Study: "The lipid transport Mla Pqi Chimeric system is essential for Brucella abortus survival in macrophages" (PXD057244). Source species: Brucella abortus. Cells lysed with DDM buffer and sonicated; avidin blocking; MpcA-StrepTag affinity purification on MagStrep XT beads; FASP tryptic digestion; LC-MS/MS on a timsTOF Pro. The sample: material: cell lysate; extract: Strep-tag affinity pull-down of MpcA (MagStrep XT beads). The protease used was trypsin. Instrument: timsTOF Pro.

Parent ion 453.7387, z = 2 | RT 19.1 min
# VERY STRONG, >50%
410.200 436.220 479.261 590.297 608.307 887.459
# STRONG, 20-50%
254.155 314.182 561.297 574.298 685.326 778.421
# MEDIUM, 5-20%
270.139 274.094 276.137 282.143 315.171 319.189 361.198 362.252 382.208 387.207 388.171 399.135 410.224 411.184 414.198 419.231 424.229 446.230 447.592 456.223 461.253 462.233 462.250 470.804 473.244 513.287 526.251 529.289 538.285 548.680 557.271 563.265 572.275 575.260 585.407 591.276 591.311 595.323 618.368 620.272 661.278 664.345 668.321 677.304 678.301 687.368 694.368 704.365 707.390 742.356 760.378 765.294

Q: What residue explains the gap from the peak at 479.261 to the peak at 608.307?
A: The gap comes to 129.046. The residue that fits is glutamate (E), residue mass 129.043.

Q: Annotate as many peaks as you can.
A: y5 = 608.307 | y4 = 479.261 | y5-H2O = 590.297 | b4-H2O = 410.200 | b6-H2O = 685.326 | y3-H2O = 314.182 | y7 = 778.421 | y3-NH3 = 315.171 | y6-NH3 = 704.365 | y4-H2O = 461.253 | b5-H2O = 557.271 | y6++ = 361.198 | y5-NH3 = 591.276 | y4-NH3 = 462.233 | b7-H2O = 742.356 | b4-NH3 = 411.184 | b3-NH3 = 282.143

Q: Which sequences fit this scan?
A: QGLEFQGK (confidence 0.99)

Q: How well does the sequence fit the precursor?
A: Calc. m/z 453.7376, error +2.4 ppm.

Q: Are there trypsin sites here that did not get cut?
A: Zero.

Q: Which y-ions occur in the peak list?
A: y4, y5, y6 and y7.